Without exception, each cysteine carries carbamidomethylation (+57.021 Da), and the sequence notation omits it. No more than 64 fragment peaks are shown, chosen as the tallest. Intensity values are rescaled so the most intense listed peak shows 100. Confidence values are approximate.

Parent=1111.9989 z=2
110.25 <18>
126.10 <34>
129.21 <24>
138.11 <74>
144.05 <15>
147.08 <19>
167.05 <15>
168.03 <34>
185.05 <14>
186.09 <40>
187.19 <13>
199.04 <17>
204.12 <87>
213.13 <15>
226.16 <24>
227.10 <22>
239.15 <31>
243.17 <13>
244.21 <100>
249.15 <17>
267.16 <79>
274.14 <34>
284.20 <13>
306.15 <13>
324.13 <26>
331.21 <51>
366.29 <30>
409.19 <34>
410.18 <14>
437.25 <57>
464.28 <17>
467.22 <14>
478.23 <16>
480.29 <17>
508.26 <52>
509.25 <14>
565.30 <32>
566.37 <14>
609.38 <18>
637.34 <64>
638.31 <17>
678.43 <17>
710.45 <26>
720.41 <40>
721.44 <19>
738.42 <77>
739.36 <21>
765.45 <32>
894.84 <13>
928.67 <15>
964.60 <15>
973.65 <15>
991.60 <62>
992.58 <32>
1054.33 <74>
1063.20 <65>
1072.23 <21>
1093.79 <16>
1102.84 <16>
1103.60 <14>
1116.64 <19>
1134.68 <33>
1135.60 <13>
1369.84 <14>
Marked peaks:
- 244.21: y2
- 267.16: b2
- 738.42: b7
- 1063.20: precursor-H3PO4^2
- 637.34: b6
- 991.60: y9
- 437.25: b4
- 508.26: b5
- 331.21: y3
- 720.41: b7-H2O
- 565.30: y5
- 765.45: y7
- 992.58: y9+i
- 239.15: a2
- 710.45: a7
- 324.13: b3
- 129.21: y1-H2O
- 226.16: y2-H2O
- 739.36: b7+i
- 721.44: b7-H2O+i
- 147.08: y1
- 609.38: a6
- 249.15: b2-H2O
- 638.31: b6+i
- 678.43: y6
- 480.29: a5
- 1102.84: precursor-H2O^2
- 478.23: y4
- 964.60: b9
- 566.37: y5+i
- 509.25: b5+i
- 306.15: b3-H2O
Putative peptide: HEGLAETPETS(ph)PESLSFSPK, highly likely, 90% / HEGLAETPET(ph)SPESLSFSPK, less likely, 10%
Chemical formula: C93H144N23O38P
Share of listed intensity explained: 58%
Backbone bonds with an ion: 15 of 19
Taxon: Homo sapiens
Residues whose order the peaks leave open: H1-E2, P8-E9, T10-S11, P12-E13

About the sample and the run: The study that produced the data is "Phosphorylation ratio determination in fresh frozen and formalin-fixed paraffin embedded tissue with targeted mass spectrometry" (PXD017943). The biological material was derived from Homo sapiens. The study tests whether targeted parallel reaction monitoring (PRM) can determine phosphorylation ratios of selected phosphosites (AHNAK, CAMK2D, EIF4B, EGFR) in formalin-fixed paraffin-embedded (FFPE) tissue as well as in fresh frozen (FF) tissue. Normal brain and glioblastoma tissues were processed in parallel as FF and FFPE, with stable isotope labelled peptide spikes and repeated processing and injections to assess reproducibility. Conditions of this sample: material: fresh frozen brain tissue; clinical group: normal brain. The instrument used was Orbitrap Fusion Lumos. Low-resolution MS/MS; allow 0.5 m/z on fragment masses.